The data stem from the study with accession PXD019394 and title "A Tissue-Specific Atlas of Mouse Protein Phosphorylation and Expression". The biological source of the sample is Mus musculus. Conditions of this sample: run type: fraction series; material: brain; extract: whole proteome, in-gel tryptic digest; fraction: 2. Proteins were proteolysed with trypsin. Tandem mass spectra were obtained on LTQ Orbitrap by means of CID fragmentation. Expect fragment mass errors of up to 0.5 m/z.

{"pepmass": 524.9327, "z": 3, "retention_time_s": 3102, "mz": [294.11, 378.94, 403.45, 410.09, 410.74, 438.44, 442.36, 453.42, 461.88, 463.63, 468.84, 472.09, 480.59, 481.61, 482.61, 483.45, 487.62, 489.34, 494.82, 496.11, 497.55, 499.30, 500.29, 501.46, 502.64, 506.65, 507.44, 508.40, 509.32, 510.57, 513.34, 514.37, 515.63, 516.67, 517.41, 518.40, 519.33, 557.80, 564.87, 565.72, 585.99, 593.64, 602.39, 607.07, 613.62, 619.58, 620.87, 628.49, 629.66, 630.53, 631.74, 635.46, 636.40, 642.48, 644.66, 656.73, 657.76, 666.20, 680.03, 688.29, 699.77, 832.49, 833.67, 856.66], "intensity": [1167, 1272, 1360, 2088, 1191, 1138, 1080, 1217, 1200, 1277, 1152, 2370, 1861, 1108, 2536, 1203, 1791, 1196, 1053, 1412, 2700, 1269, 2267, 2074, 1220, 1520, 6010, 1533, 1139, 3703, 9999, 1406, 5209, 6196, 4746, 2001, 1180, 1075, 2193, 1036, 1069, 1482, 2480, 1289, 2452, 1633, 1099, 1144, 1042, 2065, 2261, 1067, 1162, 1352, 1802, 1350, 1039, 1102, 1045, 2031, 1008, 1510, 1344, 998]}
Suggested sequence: ELQELQDSLNVER
Posterior probability: 99%
Mods: none | Molecular formula: C65H109N19O26 | Theoretical neutral mass: 1571.7791 Da | Mass error: -1.8 ppm | Share of listed intensity explained: 13% | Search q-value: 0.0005 | Protein's organism: Mus musculus | Precursor neutral mass: 1571.776 Da | Residues whose order the peaks leave open: E1-L2, Q3-Q6, E12-R13
Interpreted peaks: y3 = 403.45, y4 = 517.41, y4 isotope = 518.40, b10²⁺ = 585.99, y5 = 630.53, b11²⁺ = 635.46, y11²⁺ = 666.20, y7 = 832.49, b7 = 856.66